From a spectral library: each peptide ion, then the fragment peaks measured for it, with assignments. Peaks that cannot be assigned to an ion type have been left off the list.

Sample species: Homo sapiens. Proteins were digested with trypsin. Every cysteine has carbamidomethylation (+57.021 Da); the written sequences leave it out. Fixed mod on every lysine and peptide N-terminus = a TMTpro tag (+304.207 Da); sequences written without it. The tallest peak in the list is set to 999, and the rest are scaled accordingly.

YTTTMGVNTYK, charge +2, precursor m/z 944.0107
305.214	955	tag ion
440.282	590	a(1)
451.319	870	y(1)
468.277	999	b(1)
541.331	129	a(2)
569.324	427	b(2)
614.382	587	y(2)
642.377	149	a(3)
670.373	382	b(3)
715.429	341	y(3)
743.428	186	a(4)
753.407	323	b(4)-H2O
771.420	502	b(4)
829.473	396	y(4)
874.464	108	a(5)
902.461	389	b(5)
928.541	111	y(5)
959.481	821	b(6)
985.562	400	y(6)
1030.552	141	a(7)
1058.550	238	b(7)
1172.592	271	b(8)
ID confidence: almost certain

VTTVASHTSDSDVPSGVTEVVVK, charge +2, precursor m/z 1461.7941
225.097	100	int SH
305.213	300	tag ion
341.181	132	int VPSG
376.287	245	a(1)
404.282	496	b(1)
451.319	821	y(1)
505.330	286	b(2)
550.387	489	y(2)
571.271	262	int PSGVTE
578.381	70	a(3)
588.367	205	b(3)-H2O
606.377	505	b(3)
649.456	495	y(3)
677.450	166	a(4)
687.434	279	b(4)-H2O
705.445	619	b(4)
744.367	61	b(12)-H2O++
748.523	198	y(4)
753.373	282	b(12)++
776.482	802	b(5)
802.907	70	b(13)++
835.519	87	a(6)
845.502	178	b(6)-H2O
863.514	541	b(6)
877.566	100	y(5)
972.577	196	a(7)
978.613	170	y(6)
982.562	143	b(7)-H2O
1000.572	298	b(7)
1073.623	61	a(8)
1083.608	59	b(8)-H2O
1101.622	175	b(8)
1134.702	87	y(8)
1170.639	76	b(9)-H2O
1188.651	68	b(9)
1285.662	69	b(10)-H2O
1303.678	321	b(10)
1318.787	442	y(10)
1417.852	150	y(11)
1487.727	213	b(12)-H2O
1505.736	999	b(12)
1576.808	176	a(13)
1586.795	99	b(13)-H2O
1604.803	326	b(13)
ID confidence: almost certain

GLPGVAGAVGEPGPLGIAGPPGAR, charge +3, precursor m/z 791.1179
175.119	32	y(1)
183.149	45	int LP-CO
211.144	19	int LP
228.134	17	int GVA
252.134	25	int PGP
254.149	20	int PGV
268.165	31	int LPG
325.186	27	int PGVA
362.235	94	b(1)
365.217	25	int PGPL
382.208	17	int PGVAG
422.239	59	int PGPLG
447.324	66	a(2)
475.320	347	b(2)
480.256	51	y(5)-NH3
497.283	77	y(5)
535.324	24	int PGPLGI
537.278	32	y(6)-NH3
554.304	129	y(6)
580.332	25	y(13)++
580.833	35	y(13)++ isotope
608.315	17	y(7)-NH3
625.341	197	y(7)
629.394	563	b(4)
700.468	64	a(5)
728.462	242	b(5)
738.425	41	y(8)
795.446	197	y(9)
799.499	85	b(6)
856.520	121	b(7)
899.562	42	a(8)
908.530	52	y(10)
927.557	157	b(8)
1005.583	98	y(11)
1026.626	37	b(9)
1062.605	111	y(12)
1083.647	27	b(10)
1142.635	48	y(13)-NH3
1159.657	718	y(13)
1160.660	999	y(13) isotope
1212.688	48	b(11)
1213.692	53	b(11) isotope
1288.698	28	y(14)
1345.720	162	y(15)
1444.790	22	y(16)
ID confidence: almost certain

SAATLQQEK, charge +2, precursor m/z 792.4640
305.213	845	tag ion
364.251	141	a(1)
392.245	868	b(1)
451.319	630	y(1)
463.282	571	b(2)
506.325	214	a(3)
534.319	676	b(3)
580.360	475	y(2)
617.355	160	b(4)-H2O
635.367	999	b(4)
691.392	254	y(3)-NH3
708.419	357	y(3)
720.459	353	a(5)
730.438	216	b(5)-H2O
748.451	412	b(5)
818.468	196	y(4)-H2O
819.450	208	y(4)-NH3
836.478	393	y(4)
848.516	196	a(6)
876.509	680	b(6)
949.562	211	y(5)
1004.568	247	b(7)
1005.565	286	b(7) isotope
1050.612	205	y(6)
1121.644	181	y(7)
ID confidence: almost certain

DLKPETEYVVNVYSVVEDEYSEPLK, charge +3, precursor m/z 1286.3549
305.213	141	tag ion
313.185	80	int VVN
420.241	101	b(1)
451.319	533	y(1)
483.318	94	b(3)++
596.365	111	b(5)++
661.456	999	y(3)
711.409	395	b(7)++
719.324	101	int PETEYV
772.488	92	y(4)-H2O
790.496	157	y(4)
792.940	433	b(8)++
793.442	566	b(8)++ isotope
842.474	606	b(9)++
877.530	188	y(5)
892.008	154	b(10)++
949.031	294	b(11)++
965.626	494	b(3)
998.563	128	b(12)++
999.065	258	b(12)++ isotope
1040.590	93	y(6)
1115.106	134	b(14)-NH3++
1284.660	103	y(8)
1421.810	97	b(7)
1584.869	147	b(8)
ID confidence: almost certain